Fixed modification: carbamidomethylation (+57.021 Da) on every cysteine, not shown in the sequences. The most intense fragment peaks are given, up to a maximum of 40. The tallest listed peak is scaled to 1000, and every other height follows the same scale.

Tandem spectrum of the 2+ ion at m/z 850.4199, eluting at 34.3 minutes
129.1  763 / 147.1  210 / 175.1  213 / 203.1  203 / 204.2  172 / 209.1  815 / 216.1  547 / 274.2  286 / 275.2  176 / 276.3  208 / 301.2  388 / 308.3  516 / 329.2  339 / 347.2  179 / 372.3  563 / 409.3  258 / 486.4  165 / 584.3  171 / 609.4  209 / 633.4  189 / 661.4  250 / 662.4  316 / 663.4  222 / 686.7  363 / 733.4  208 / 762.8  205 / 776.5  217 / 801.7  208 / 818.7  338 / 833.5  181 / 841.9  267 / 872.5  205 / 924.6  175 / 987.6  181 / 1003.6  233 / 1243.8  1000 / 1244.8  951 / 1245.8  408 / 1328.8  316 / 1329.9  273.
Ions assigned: y1 (147.1), y2 (276.3), y3 (347.2), y7 (661.4), y8 (776.5), y10 (1003.6), b2 (209.1), b3 (308.3), b5 (584.3), b8 (924.6), y1-18 (129.1), y3-18 (329.2)
Putative peptide: AHVM(ox)EIQVN(deam)GGSIAEK - probable, 90%
Modified residues: oxidation on M4 and deamidation on N9 | Elemental formula: C71H118N20O26S | Precursor mass error: +0.3 ppm | Share of listed intensity explained: 31% | Source protein: Ribosomal protein RPL3 (RPL3, A0A125YQV2) | Measured neutral mass: 1698.825 Da | Order not fixed by the main ion series: A1-H2, M4-E5, Q7-V8, G10-I13

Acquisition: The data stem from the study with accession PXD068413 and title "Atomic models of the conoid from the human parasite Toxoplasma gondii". Organism: Toxoplasma gondii. The digestion used trypsin. MS/MS acquired on Orbitrap Eclipse. Fragments were measured at unit resolution, so match them within 0.5 m/z.